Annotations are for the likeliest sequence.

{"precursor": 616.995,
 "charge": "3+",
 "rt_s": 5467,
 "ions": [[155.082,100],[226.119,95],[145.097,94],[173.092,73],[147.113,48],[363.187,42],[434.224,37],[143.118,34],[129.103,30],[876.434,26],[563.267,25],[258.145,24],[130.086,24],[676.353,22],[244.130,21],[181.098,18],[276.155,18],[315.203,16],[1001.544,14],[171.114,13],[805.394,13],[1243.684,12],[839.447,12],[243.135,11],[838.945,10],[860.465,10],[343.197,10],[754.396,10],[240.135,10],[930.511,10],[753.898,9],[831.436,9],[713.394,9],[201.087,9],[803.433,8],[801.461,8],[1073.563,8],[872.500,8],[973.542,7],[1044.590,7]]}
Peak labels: y1+ = 147.113; y2+ = 276.155; y3+ = 363.187; y4+ = 434.224; y5+ = 563.267; y6+ = 676.353; y7+ = 805.394; y8+ = 876.434; y13++ = 753.898; y14++ = 803.433; y15++ = 838.945; b2+ = 173.092; b3+ = 244.130; b4+ = 343.197; b7+ = 713.394; b8+ = 860.465; b9+ = 973.542; b10+ = 1044.590; y1-H2O+ = 129.103; y1-NH3+ = 130.086; y2-H2O+ = 258.145; b2-H2O+ = 155.082; b3-H2O+ = 226.119; a2+ = 145.097; a4+ = 315.203; int AV-CO = 143.118; int AV = 171.114; int AE = 201.087; int EL = 243.135; y13++ isotope = 754.396; y15++ isotope = 839.447
Peptide call: ATAVVDRFLAELEASEK
Confidence: confident
Modifications: none
Chemical formula: C81H133N21O28
Calculated mass: 1847.9629 Da
Bond coverage: 13 of 16
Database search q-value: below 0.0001
Measured neutral mass: 1847.963 Da
Stretches of unproven order: A1-T2, V5-R7

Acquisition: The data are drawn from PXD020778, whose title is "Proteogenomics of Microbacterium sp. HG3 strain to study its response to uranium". Sample organism: Microbacterium sp. Conditions of this sample: strain: HG3. Digestion of the proteins employed trypsin. The peptides were measured on Q Exactive HF.